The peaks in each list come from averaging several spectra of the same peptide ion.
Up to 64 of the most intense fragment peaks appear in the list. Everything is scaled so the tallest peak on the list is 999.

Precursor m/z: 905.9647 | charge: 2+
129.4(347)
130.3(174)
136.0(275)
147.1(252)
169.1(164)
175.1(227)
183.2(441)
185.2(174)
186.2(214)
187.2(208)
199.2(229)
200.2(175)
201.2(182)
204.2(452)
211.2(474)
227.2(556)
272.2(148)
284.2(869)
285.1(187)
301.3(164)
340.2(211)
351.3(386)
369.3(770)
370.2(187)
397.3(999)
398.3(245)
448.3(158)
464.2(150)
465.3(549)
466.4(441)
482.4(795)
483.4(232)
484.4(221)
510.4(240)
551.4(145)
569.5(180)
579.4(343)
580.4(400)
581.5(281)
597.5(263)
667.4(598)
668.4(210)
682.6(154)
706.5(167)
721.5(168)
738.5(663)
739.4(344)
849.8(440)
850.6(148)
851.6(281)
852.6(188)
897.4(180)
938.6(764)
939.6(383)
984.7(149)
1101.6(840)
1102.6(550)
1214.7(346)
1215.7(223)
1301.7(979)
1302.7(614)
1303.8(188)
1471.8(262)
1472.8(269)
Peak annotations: y1 (147.1), a2 (183.2), y2-H2O (186.2), y2 (204.2), b2 (211.2), b3 (340.2), y3 (351.3), a4 (369.3), b4 (397.3), b4 M+1 (398.3), y4-NH3 (448.3), y4 (465.3), a5 (482.4), b5 (510.4), y10^2 (551.4), a6 (569.5), b6-H2O (579.4), y5 (580.4), b6 (597.5), y6 (667.4), y6 M+1 (668.4), a7 (682.6), y7-NH3 (721.5), y7 (738.5), y7 M+1 (739.4), y16^2 (849.8), y8 (851.6), y8 M+1 (852.6), y9 (938.6), y9 M+1 (939.6), y10 (1101.6), y10 M+1 (1102.6), y11 (1214.7), y11 M+1 (1215.7), y12 (1301.7), y12 M+1 (1302.7), y14 (1471.8), y14 M+1 (1472.8)
Proposed peptide: LPEGISLYSIASDNFGK
Estimated confidence: confident, 99%
Molecular formula: C82H127N19O27 | Monoisotopic mass: 1809.9149 Da | Backbone bonds with an ion: 16 of 16

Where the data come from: The specimen is from Zea mays. The spectra were recorded with HCD fragmentation. Fragment tolerance: 0.5 m/z.